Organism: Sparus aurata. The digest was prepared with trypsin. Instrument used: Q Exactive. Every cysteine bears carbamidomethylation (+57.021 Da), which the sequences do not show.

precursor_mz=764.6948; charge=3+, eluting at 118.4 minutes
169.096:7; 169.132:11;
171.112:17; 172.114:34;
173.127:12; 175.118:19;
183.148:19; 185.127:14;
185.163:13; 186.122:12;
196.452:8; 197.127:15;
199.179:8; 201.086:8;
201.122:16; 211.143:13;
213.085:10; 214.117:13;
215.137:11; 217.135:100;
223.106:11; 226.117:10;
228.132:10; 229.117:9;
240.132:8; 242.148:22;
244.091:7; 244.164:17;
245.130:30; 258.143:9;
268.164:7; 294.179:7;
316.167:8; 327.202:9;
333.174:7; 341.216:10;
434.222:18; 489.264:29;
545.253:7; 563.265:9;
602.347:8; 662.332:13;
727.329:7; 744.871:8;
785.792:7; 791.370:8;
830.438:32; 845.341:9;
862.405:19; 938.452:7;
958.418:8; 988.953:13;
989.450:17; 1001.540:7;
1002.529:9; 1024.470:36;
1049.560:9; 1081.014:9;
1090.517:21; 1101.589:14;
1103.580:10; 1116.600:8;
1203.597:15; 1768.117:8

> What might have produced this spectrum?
{"MLASASEDHFIDIAEVETGEK": "99%"}

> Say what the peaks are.
m/z 333.174: y3+ +GEK
m/z 434.222: y4+ +T
m/z 563.265: y5+ +E
m/z 662.332: y6+ +V
m/z 791.370: y7+ +E
m/z 862.405: y8+ +A
m/z 1090.517: y10+ +DI
m/z 1203.597: y11+ +I
m/z 988.953: y18++
m/z 1024.470: y19++ +A
m/z 1081.014: y20++ +L
m/z 245.130: b2+ +ML
m/z 316.167: b3+ +A
m/z 258.143: y2-H2O+
m/z 545.253: y5-H2O+
m/z 217.135: a2+
m/z 989.450: y18++ isotope
Likely co-fragmented peptide: TDPLTGLPMLPASSK, 2+, precursor 764.41. Ions: y5+ 489.264, y6+ 602.347, y8+ 830.438, y11+ 1101.589